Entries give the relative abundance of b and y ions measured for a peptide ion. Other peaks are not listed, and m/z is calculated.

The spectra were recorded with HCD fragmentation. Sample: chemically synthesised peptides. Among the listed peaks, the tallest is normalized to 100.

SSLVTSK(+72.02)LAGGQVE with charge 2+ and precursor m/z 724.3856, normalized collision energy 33
148.060 71 y1
175.071 10 b2
247.129 100 y2
288.155 93 b3
375.187 6 y3
387.224 28 b4
432.209 3 y4
488.271 21 b5
489.230 10 y5
537.295 7 b11(2+)
560.267 24 y6
575.304 7 b6
673.352 22 y7
775.420 15 b7
873.468 3 y8
888.504 15 b8
959.541 11 b9
1016.562 5 b10
1073.584 5 b11
1201.642 6 b12
1360.732 8 y13

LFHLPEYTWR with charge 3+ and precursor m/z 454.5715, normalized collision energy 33
175.119 46 y1
361.198 38 y2
398.219 100 b3
426.206 9 y6(2+)
462.246 81 y3
511.303 27 b4
625.309 44 y4
754.352 12 y5
851.405 22 y6

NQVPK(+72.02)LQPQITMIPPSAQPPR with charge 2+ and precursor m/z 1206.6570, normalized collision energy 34
175.119 18 y1
243.109 49 b2
342.177 22 b3
369.224 14 y3
752.405 5 y7
849.458 100 y8
880.489 5 b7
962.542 9 y9
1093.582 7 y10
1194.630 17 y11
1532.825 76 y14
1660.884 9 y15

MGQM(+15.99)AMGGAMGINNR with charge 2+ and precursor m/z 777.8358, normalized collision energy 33
175.119 8 y1
189.069 3 b2
289.162 3 y2
317.128 23 b3
403.205 14 y3
464.163 9 b4
516.289 4 y4
535.200 8 b5
573.310 21 y5
619.776 1 y12(2+)
666.241 2 b6
683.805 1 y13(2+)
704.351 18 y6
723.262 1 b7
775.388 9 y7
832.409 21 y8
851.321 1 b9
889.431 100 y9
1020.471 61 y10
1091.508 49 y11
1238.544 9 y12
1423.624 1 y14

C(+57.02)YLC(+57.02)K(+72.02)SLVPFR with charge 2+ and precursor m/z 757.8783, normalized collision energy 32
175.119 50 y1
322.187 6 y2
419.240 100 y3
437.185 3 b3
518.309 13 y4
597.288 1 b9(2+)
718.425 19 y6
797.332 2 b5
918.541 23 y7
1078.571 2 y8
1191.655 2 y9
1193.569 3 b9
1354.719 1 y10

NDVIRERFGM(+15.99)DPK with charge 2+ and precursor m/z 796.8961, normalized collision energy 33
147.113 6 y1
230.077 22 b2
244.166 1 y2
329.146 100 b3
364.190 1 b6(2+)
442.230 52 b4
576.285 1 y9(2+)
675.317 25 b11(2+)
1151.563 74 y9
1264.647 35 y10
1363.715 1 y11
1478.742 1 y12